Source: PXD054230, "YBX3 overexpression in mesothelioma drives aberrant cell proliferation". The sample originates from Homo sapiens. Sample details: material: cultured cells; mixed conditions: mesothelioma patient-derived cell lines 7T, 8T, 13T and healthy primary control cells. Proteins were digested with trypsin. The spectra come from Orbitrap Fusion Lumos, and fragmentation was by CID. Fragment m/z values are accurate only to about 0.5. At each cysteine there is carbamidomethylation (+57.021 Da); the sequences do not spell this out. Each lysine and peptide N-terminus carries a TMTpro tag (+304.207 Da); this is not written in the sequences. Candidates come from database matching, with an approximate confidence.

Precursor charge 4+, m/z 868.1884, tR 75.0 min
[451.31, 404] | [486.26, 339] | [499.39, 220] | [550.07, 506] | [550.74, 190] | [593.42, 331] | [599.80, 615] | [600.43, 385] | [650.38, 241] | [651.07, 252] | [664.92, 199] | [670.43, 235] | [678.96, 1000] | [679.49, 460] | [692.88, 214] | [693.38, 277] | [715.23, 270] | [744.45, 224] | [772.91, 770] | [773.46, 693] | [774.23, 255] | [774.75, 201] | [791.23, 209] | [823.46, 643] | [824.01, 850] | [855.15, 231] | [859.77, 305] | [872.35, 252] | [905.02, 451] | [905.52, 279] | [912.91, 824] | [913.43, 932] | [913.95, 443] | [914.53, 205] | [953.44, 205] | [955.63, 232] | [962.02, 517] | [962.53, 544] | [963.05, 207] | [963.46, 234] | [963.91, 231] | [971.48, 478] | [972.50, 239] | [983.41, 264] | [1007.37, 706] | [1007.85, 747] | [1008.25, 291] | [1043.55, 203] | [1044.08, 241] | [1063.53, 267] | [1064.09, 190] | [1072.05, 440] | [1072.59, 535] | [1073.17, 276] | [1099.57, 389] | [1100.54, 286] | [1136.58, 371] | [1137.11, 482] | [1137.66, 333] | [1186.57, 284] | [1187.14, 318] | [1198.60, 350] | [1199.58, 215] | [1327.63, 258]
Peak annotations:
m/z 451.31: y1+ +K
m/z 499.39: y3++ +NK
m/z 650.38: y6++ +NST
m/z 744.45: y8++ +MG
m/z 905.02: y11++ +YTG
m/z 962.02: y12++ +N
m/z 1043.55: y13++ +Y
m/z 1072.05: y14++ +G
m/z 1136.58: y15++ +E
m/z 791.23: y16+++ +V
m/z 872.35: b4+
m/z 971.48: b5+ +V
m/z 1099.57: b6+ +Q
m/z 1198.60: b7+ +V
m/z 1327.63: b8+ +E
m/z 912.91: b12++
m/z 963.91: b13++ +T
m/z 715.23: y14+++ or a3+
m/z 1186.57: b18++ or y16++
m/z 972.50: b5+ M+1
m/z 1100.54: b6+ M+1
m/z 1199.58: b7+ M+1
Potential peptides:
#1 FMCEVQVEGYNYTGMGNSTNKK [0.99]
Elemental formula: C132[13C]21H240N32[15N]6O46S3
Monoisotopic mass: 3468.7298 Da
Error: -1.5 ppm
Matched intensity: 30%
Backbone bonds with an ion: 14 of 21
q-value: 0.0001
Source protein: ATP-dependent RNA helicase A (DHX9, Q08211)
Location: 34-55
Species: Homo sapiens